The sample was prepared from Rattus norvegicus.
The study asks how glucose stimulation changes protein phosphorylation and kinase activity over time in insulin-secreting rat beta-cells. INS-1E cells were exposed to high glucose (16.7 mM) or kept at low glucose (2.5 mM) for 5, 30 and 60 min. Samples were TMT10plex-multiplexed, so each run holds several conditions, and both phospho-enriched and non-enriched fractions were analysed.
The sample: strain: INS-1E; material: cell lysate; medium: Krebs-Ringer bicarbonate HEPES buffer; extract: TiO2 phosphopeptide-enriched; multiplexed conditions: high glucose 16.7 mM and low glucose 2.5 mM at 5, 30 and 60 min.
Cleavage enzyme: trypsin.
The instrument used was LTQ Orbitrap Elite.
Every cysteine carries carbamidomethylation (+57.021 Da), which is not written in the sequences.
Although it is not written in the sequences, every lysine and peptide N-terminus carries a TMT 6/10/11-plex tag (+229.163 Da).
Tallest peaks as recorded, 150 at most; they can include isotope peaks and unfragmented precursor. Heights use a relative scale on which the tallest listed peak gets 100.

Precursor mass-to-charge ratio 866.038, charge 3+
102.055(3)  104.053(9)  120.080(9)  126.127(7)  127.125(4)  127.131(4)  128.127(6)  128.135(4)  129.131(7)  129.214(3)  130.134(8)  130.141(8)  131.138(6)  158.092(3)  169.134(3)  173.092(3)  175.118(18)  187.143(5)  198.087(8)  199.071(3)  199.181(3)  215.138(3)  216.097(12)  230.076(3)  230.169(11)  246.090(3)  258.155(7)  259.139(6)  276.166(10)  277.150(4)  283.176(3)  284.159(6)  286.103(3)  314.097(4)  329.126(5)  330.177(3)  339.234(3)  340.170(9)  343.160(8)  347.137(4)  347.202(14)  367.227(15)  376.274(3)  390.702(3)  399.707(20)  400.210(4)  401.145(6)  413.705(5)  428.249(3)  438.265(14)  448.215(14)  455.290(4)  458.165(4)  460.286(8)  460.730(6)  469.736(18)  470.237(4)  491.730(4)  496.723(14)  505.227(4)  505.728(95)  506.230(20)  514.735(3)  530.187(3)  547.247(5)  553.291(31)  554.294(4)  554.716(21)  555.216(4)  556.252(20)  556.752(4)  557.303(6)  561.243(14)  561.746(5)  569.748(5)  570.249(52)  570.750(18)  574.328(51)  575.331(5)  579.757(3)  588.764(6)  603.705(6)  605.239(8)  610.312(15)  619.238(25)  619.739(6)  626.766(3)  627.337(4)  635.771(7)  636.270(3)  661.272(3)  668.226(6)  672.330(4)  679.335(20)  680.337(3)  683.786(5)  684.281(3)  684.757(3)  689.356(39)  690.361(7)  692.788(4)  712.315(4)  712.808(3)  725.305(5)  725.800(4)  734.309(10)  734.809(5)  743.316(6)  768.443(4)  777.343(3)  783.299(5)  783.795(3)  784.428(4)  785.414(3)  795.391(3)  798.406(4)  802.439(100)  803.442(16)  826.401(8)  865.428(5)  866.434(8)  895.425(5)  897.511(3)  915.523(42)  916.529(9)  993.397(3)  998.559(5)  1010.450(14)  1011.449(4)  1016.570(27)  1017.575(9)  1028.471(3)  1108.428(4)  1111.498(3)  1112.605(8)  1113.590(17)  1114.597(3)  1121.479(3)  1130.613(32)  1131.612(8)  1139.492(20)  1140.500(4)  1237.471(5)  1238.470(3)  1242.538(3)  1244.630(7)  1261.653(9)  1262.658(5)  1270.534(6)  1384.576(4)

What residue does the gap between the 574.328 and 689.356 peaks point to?
The gap equals 115.028 and corresponds to aspartate (D), which has a residue mass of 115.027.

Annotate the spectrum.
802.439 y_7; 574.328 y_5; 915.523 y_8; 689.356 y_6; 1130.613 y_10; 553.291 b_3; 1016.570 y_9; 619.238 b_9-H3PO4^2; 554.716 b_8-H3PO4^2; 679.335 b_5-H3PO4; 175.118 y_1; 1113.590 y_10-NH3; 803.442 y_7 M+1; 367.227 b_1; 610.312 b_4; 347.202 y_3; 438.265 b_2; 216.097 int(NT); 230.169 tag ion; 276.166 y_2; 120.080 immonium F; 1261.653 y_11; 916.529 y_8 M+1; 104.053 immonium M; 1017.575 y_9 M+1; 340.170 b_5-H3PO4^2; 343.160 int(LDN); 1131.612 y_10 M+1; 130.134 tag reporter; 460.286 y_4; 826.401 b_6-H3PO4; 1112.605 y_10-H2O; 198.087 int(NT-H2O); 130.141 tag reporter; 258.155 y_2-H2O; 129.131 tag reporter; 690.361 y_6 M+1; 1244.630 y_11-NH3; 126.127 tag reporter; 128.127 tag reporter; 603.705 b_8^2; 131.138 tag reporter; 259.139 y_2-NH3; 557.303 y_5-NH3; 619.739 b_9-H3PO4^2 M+1; 668.226 b_9^2; 575.331 y_5 M+1; 187.143 int(TI-CO); 329.126 int(MNT-H2O); 413.705 b_6-H3PO4^2; 998.559 y_9-H2O; 1262.658 y_11 M+1; 1237.471 b_9-H3PO4; 1108.428 b_8-H3PO4; 128.135 tag reporter; 127.125 tag reporter; 347.137 int(MNT); 127.131 tag reporter; 672.330 y_6-NH3; 784.428 y_7-H2O; 277.150 b_3^2; 555.216 b_8-H3PO4^2 M+1; 554.294 b_3 M+1; 330.177 y_3-NH3; 1114.597 y_10-NH3 M+1; 785.414 y_7-NH3; 684.757 b_10-H3PO4^2; 102.055 immonium E; 246.090 int(MN); 158.092 y_1-NH3; 230.076 int(DN); 680.337 b_5-H3PO4 M+1; 215.138 int(TI); 897.511 y_8-H2O; 993.397 b_7-H3PO4; 339.234 a_1; 173.092 int(AT); 1238.470 b_9-H3PO4 M+1

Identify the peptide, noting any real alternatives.
HADGS[Phospho]FS[Phospho]DEMNTILDNLATR 99%